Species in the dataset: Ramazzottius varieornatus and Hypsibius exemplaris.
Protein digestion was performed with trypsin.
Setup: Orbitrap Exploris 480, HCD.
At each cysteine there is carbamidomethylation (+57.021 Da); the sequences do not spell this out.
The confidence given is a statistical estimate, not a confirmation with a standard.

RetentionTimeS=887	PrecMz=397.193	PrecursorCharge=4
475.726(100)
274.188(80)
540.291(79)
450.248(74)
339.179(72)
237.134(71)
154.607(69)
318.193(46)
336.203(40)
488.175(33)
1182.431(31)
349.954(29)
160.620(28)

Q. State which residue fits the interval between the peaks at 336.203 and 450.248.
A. It works out to 114.045, which fits asparagine (N) (residue mass 114.043).

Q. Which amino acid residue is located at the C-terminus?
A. Arginine, i.e. R.

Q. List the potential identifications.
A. HVVNADGSEHHEVR - 99%

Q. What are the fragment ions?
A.
237.134,b2
274.188,y2
318.193,b3-H2O
336.203,b3
339.179,y5^2+
450.248,b4
475.726,y8^2+
540.291,y4